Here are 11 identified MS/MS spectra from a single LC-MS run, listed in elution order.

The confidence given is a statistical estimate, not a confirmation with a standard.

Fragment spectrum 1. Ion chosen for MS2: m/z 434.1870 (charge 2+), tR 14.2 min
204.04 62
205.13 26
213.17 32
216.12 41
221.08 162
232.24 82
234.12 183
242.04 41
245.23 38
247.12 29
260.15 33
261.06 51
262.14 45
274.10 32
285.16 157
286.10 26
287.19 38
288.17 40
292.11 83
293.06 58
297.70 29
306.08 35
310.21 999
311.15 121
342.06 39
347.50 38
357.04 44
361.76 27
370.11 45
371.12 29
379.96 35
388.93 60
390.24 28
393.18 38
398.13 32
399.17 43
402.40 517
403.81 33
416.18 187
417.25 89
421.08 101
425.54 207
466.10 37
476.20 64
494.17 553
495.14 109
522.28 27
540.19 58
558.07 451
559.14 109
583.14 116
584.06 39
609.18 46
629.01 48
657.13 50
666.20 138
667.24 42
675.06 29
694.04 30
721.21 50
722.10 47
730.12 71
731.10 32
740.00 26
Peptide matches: {"HM(ox)GTDYK": "99%"}
Formula: C36H54N10O13S; Explained intensity: 34%; Source protein: Chaperone protein DnaK (dnaK, P17820); Location: 70-76
Assigned peaks:
mz,ion
310.21,y2
583.14,y5
285.16,b2
342.06,b3
558.07,b5
721.21,b6
540.19,b5-H2O
292.11,y2-H2O or y5++
559.14,b5 isotope
584.06,y5 isotope

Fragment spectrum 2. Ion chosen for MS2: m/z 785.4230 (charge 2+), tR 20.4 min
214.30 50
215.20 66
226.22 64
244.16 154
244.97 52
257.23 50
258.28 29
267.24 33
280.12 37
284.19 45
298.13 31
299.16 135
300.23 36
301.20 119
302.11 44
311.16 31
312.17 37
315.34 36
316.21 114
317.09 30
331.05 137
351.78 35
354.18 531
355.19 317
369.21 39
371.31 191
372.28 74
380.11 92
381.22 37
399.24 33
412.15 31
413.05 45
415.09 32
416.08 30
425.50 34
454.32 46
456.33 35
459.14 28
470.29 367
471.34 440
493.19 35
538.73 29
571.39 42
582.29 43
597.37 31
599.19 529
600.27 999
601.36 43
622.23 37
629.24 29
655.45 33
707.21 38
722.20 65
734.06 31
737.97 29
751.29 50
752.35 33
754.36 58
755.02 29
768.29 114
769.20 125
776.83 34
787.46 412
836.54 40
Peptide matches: {"RGHVTVSVSTSGASPK": "90%"}
Formula: C65H112N22O23; Explained intensity: 5%; Source protein: Precorrin-2 dehydrogenase (sirC, O34813); Location: 116-131
Assigned peaks:
mz,ion
244.16,y2
331.05,y3
459.14,y5
836.54,b8

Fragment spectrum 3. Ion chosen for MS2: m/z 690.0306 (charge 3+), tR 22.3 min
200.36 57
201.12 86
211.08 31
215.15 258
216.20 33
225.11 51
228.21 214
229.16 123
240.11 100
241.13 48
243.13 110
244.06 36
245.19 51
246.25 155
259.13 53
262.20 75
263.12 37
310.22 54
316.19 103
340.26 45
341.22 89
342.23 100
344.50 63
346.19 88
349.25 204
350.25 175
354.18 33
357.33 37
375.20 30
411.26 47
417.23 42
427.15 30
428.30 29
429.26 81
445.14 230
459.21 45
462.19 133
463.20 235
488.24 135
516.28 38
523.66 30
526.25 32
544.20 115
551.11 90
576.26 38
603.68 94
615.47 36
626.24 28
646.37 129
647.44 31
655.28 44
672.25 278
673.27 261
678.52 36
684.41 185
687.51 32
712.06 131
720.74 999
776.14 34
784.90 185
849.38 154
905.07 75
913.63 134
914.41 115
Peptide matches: {"EIEEKPLEVAQDRNNKR": "99%"}
Formula: C86H146N28O31; Explained intensity: 38%; Source protein: Uncharacterized protein YuaE (yuaE, O32078); Location: 63-79
Assigned peaks:
mz,ion
417.23,y3
687.51,y5
551.11,y9++
615.47,y10++
672.25,y11++
720.74,y12++
784.90,y13++
849.38,y14++
913.63,y15++
243.13,b2
225.11,b2-H2O
354.18,b3-H2O
215.15,a2
684.41,precursor-H2O+++

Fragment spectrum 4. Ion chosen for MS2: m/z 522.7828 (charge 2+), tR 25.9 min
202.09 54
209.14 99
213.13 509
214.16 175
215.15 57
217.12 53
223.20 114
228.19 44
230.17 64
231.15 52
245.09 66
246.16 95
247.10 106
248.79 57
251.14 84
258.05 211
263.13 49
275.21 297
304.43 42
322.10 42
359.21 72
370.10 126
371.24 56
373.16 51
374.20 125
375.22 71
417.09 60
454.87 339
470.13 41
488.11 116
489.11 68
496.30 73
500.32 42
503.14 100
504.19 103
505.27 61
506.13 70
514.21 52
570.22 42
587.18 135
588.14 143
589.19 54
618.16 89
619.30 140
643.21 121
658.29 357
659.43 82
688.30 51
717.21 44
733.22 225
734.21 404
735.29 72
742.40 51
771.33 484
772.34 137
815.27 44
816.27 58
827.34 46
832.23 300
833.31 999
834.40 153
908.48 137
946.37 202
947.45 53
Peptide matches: {"VLVDDEGAVK": "90%"}
Formula: C45H77N11O17; Explained intensity: 18%; Source protein: Ribonuclease R (rnr, O32231); Location: 425-434
Assigned peaks:
mz,ion
246.16,y2
374.20,y4
503.14,y5
618.16,y6
733.22,y7
832.23,y8
213.13,b2
228.19,y2-H2O
815.27,y8-NH3

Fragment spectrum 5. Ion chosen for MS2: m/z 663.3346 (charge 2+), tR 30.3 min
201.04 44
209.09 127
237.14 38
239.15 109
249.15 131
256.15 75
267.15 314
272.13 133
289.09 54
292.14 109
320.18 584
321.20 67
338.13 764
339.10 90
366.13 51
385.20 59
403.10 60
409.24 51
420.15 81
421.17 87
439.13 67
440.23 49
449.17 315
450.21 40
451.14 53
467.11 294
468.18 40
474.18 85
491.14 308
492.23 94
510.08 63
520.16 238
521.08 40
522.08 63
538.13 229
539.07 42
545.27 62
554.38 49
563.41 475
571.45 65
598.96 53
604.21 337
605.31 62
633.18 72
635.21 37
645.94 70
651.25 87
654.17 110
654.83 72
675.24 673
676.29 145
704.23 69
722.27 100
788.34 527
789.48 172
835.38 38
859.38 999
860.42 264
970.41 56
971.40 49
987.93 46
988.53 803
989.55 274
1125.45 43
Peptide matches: {"EAHEALAIAMNR": "99%"}
Formula: C55H92N18O18S; Explained intensity: 76%; Source protein: Glutamate synthase [NADPH] large chain (gltA, P39812); Location: 877-888
Assigned peaks:
mz,ion
289.09,y2
420.15,y3
491.14,y4
604.21,y5
675.24,y6
788.34,y7
859.38,y8
988.53,y9
1125.45,y10
563.41,y10++
201.04,b2
467.11,b4
538.13,b5
651.25,b6
722.27,b7
835.38,b8
272.13,y2-NH3
403.10,y3-NH3
474.18,y4-NH3
970.41,y9-H2O
449.17,b4-H2O
520.16,b5-H2O
633.18,b6-H2O
704.23,b7-H2O
439.13,a4
510.08,a5
338.13,b3 or y6++
654.17,precursor-H2O++
450.21,b4-H2O isotope
468.18,b4 isotope
492.23,y4 isotope
539.07,b5 isotope
605.31,y5 isotope
676.29,y6 isotope
789.48,y7 isotope
860.42,y8 isotope
989.55,y9 isotope

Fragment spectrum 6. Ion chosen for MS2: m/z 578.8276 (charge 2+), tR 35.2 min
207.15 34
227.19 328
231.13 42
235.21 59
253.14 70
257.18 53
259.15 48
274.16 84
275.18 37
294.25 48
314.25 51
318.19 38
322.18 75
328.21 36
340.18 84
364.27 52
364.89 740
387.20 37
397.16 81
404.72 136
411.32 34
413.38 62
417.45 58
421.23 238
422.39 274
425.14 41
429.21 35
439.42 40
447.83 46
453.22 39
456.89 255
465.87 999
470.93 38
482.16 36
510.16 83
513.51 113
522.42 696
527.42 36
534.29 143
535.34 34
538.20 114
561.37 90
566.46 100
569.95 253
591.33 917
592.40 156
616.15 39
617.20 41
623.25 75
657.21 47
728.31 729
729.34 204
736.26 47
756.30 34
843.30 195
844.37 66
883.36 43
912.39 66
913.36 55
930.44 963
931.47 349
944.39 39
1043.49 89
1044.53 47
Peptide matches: {"LLSDHGIFVR": "99%"}
Formula: C53H85N15O14; Explained intensity: 80%; Source protein: Antilisterial bacteriocin subtilosin biosynthesis protein AlbA (albA, P71011); Location: 252-261
Assigned peaks:
mz,ion
274.16,y2
421.23,y3
534.29,y4
591.33,y5
728.31,y6
364.89,y6++
843.30,y7
422.39,y7++
930.44,y8
465.87,y8++
1043.49,y9
522.42,y9++
227.19,b2
314.25,b3
429.21,b4
623.25,b6
736.26,b7
883.36,b8
257.18,y2-NH3
912.39,y8-H2O
456.89,y8-H2O++
411.32,b4-H2O
569.95,precursor-H2O++
535.34,y4 isotope
592.40,y5 isotope
729.34,y6 isotope
844.37,y7 isotope
931.47,y8 isotope
1044.53,y9 isotope

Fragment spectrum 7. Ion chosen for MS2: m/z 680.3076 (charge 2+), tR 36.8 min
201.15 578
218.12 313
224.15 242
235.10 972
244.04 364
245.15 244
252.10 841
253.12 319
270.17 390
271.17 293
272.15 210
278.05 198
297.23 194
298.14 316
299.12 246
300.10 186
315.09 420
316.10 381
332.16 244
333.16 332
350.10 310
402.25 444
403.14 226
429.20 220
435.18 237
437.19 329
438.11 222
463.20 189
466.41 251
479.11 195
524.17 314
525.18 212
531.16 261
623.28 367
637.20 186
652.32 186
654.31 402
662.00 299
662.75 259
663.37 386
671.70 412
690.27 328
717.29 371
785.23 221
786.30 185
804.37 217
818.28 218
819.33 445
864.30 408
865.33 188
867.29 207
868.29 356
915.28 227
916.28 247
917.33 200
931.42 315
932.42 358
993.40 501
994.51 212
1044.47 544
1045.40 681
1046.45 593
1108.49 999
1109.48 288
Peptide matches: {"NHDEFWENLR": "99%"}
Formula: C60H82N18O19; Explained intensity: 28%; Source protein: Polyketide synthase PksJ (pksJ, P40806); Location: 1777-1786
Assigned peaks:
mz,ion
402.25,y3
531.16,y4
717.29,y5
864.30,y6
993.40,y7
1108.49,y8
623.28,y9++
252.10,b2
270.17,y2-H2O
350.10,b3-NH3
479.11,b4-NH3
224.15,a2
865.33,y6 isotope
994.51,y7 isotope
1109.48,y8 isotope

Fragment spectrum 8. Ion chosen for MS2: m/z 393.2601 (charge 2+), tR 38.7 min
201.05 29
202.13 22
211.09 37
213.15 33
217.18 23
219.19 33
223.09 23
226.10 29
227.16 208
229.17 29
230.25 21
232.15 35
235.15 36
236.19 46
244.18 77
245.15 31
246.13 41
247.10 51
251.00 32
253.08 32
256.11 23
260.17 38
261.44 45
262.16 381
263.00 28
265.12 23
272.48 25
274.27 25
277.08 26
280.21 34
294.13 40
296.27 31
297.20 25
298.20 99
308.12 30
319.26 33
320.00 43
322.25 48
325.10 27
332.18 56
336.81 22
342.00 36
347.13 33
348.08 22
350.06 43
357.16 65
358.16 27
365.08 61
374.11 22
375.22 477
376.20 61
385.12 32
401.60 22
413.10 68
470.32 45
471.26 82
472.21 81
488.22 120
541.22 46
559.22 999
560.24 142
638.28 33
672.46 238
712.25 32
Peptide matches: {"LIAILDK": "99%"}
Formula: C37H68N8O10; Explained intensity: 61%
Assigned peaks:
mz,ion
262.16,y2
375.22,y3
488.22,y4
559.22,y5
672.46,y6
227.16,b2
298.20,b3
357.16,y3-H2O
470.32,y4-H2O
471.26,y4-NH3
376.20,y3 isotope
560.24,y5 isotope

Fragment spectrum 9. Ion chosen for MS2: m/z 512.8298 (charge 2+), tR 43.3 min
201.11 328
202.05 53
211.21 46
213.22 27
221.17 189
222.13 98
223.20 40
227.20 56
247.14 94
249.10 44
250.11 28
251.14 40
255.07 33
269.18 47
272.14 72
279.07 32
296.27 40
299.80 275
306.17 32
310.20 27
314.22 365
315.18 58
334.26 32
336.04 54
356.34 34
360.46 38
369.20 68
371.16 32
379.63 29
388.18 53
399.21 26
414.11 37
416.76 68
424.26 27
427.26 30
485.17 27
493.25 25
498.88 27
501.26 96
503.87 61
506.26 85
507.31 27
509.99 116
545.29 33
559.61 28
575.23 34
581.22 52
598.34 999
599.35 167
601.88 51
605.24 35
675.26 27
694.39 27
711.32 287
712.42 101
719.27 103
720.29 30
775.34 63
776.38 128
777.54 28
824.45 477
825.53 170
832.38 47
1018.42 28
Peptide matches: {"TVILPIVNR": "99%"}
Formula: C47H85N13O12; Explained intensity: 61%; Source protein: Valine--tRNA ligase (valS, Q05873); Location: 249-257
Assigned peaks:
mz,ion
388.18,y3
501.26,y4
251.14,y4++
598.34,y5
299.80,y5++
711.32,y6
824.45,y7
201.11,b2
314.22,b3
427.26,b4
272.14,y2-NH3
371.16,y3-NH3
694.39,y6-NH3
506.26,b5-H2O
507.31,b5-H2O isotope
599.35,y5 isotope
712.42,y6 isotope
825.53,y7 isotope

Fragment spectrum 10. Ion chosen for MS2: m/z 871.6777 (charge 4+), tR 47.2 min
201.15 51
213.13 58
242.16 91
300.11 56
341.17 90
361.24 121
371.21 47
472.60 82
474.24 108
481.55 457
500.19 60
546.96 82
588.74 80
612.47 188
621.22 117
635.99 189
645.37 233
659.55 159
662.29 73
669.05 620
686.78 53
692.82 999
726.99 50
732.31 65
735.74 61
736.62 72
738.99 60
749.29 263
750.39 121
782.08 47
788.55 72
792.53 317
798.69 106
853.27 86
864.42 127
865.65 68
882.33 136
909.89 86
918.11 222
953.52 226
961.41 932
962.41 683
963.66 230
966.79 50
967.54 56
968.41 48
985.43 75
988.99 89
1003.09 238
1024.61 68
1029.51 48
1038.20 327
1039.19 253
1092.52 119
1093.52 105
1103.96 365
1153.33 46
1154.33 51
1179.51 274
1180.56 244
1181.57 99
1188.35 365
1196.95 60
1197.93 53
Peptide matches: {"VAAEEVENHLLAHPAVHDAAMVSMPDQFLGER": "99%"}
Formula: C151H235N43O48S2; Explained intensity: 44%; Source protein: 2,3-dihydroxybenzoate-AMP ligase (dhbE, P40871); Location: 440-471
Assigned peaks:
mz,ion
361.24,y3
474.24,y4
621.22,y5
749.29,y6
864.42,y7
961.41,y8
1179.51,y10
242.16,b3
371.21,b4
500.19,b5
909.89,b17++
669.05,b19+++
1038.20,b20++
1153.33,b22++
732.31,y6-NH3
546.96,b10++ or y9++
1092.52,y9 or b10
1103.96,b21++ or b31+++
750.39,y6 isotope
962.41,y8 isotope
1180.56,y10 isotope

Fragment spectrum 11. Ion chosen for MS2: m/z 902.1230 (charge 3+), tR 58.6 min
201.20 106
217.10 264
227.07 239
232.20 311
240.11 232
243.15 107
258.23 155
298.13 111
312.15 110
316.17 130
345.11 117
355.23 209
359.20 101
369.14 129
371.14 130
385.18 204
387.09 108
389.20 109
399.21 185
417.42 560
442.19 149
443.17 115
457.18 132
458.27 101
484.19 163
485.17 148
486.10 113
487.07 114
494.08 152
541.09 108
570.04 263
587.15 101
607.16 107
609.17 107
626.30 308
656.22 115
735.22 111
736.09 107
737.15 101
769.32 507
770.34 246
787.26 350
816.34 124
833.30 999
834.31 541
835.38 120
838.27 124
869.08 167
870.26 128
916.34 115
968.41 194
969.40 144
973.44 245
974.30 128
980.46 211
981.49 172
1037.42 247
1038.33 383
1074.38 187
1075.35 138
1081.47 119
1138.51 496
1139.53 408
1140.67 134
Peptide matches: {"LLQENGVDVIGISEVTGFPEIM(ox)DGR": "99%"}
Formula: C117H190N30O41S; Explained intensity: 41%; Source protein: Bifunctional purine biosynthesis protein PurH (purH, P12048); Location: 39-63
Assigned peaks:
mz,ion
232.20,y2
494.08,y4
607.16,y5
833.30,y7
417.42,y7++
980.46,y8
1037.42,y9
869.08,y16++
227.07,b2
355.23,b3
484.19,b4
968.41,b9
1081.47,b10
626.30,b12++
816.34,y7-NH3
1138.51,b11 or y10
834.31,y7 isotope
969.40,b9 isotope

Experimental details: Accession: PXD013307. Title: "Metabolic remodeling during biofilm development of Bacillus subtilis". Sample origin: Bacillus subtilis subsp. subtilis NCIB 3610 = ATCC 6051 = DSM 10. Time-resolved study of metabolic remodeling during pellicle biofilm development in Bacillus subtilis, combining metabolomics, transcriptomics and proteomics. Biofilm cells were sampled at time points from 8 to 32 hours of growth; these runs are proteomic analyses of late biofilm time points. Experimental condition: strain: NCIB 3610; material: pellicle biofilm cells; time: 28 h. Cleaved with trypsin. The method of fragmentation was HCD. The fragment scans are low resolution (about ±0.5 m/z).